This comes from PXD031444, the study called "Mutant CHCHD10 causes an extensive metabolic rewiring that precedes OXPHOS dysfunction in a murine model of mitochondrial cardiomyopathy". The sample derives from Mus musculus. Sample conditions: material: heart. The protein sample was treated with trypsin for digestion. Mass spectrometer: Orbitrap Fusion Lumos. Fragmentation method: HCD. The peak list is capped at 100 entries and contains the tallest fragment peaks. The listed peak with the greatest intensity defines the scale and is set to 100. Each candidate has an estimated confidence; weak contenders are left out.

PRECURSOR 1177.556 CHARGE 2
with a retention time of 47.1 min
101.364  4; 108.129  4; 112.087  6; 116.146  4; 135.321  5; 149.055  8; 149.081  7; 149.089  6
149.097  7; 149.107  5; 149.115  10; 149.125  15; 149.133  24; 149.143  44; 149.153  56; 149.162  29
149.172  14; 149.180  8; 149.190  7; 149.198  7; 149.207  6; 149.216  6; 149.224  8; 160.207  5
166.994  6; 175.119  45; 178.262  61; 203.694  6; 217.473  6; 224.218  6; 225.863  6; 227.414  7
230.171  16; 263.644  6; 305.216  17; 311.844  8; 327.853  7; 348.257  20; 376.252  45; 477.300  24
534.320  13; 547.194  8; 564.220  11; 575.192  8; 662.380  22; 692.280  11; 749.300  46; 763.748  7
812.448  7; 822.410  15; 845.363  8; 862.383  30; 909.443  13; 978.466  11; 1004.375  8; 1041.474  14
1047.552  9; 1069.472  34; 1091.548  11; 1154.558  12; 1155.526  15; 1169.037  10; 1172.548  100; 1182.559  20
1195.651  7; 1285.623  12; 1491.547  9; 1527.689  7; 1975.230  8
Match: [TMTpro]-ATGQC[Carbamidomethyl]SC[Carbamidomethyl]LPNVIGQNC[Carbamidomethyl]DR 0.99
PTMs: a TMTpro tag on the N-terminus, carbamidomethylation on C5, carbamidomethylation on C7 and carbamidomethylation on C16
Chemical formula: C87[13C]7H157N29[15N]2O33S3
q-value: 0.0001
Protein: Laminin subunit beta-1 (Lamb1, P02469)
Protein positions: 1050-1067
Organism: Mus musculus
Observed mass: 2353.097 Da
Residues whose order the peaks leave open: P9-V11, N15-D17
Interpreted peaks: Imm-R-NH3 = 112.087 | y1 = 175.119 | tag ion = 305.216 | a1 = 348.257 | b1 = 376.252 | b2 = 477.300 | b3 = 534.320 | y4-NH3 = 547.194 | y4 = 564.220 | b4 = 662.380 | y5 = 692.280 | y6 = 749.300 | b5 = 822.410 | y7-NH3 = 845.363 | y7 = 862.383 | b6 = 909.443 | a7 = 1041.474 | b7 = 1069.472 | a8 = 1154.558 | y10-NH3 = 1155.526 | precursor-NH3^2+ = 1169.037 | y10 = 1172.548 | b8 = 1182.559 | y11 = 1285.623